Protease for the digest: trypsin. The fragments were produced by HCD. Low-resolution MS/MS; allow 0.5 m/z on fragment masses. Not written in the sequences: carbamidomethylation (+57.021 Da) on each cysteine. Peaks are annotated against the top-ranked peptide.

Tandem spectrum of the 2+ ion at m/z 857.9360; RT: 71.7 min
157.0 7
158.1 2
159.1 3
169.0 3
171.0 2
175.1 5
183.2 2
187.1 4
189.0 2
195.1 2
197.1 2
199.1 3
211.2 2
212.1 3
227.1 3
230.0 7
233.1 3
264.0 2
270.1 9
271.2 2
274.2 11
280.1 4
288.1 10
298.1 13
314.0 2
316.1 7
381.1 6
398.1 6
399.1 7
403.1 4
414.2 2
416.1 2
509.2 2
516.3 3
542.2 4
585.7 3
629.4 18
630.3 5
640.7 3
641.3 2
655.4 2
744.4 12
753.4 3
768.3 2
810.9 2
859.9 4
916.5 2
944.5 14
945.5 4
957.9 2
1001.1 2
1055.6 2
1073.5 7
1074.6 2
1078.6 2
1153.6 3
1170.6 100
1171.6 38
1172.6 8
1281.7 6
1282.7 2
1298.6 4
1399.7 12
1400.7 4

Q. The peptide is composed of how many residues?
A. 14 residues in total.

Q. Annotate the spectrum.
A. {"175.1": "y1 +R", "274.2": "y2 +V", "403.1": "y3 +E", "516.3": "y4 +L", "629.4": "y5 +L", "744.4": "y6 +D", "944.5": "y8 +SL", "1073.5": "y9 +E", "1170.6": "y10 +P", "585.7": "y10++", "1298.6": "y11 +Q", "1399.7": "y12 +T", "316.1": "b2 +EW", "157.0": "y1-H2O", "1055.6": "y9-H2O", "1153.6": "y10-NH3", "1281.7": "y11-NH3", "298.1": "b2-H2O", "399.1": "b3-H2O", "753.4": "b6-H2O", "288.1": "a2", "159.1": "Imm-W", "630.3": "y5 iso1", "945.5": "y8 iso1", "1074.6": "y9 iso1", "1171.6": "y10 iso1", "1282.7": "y11-NH3 iso1", "1400.7": "y12 iso1"}

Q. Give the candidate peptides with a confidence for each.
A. EWTQPESLDLLEVR
Confidence: 99%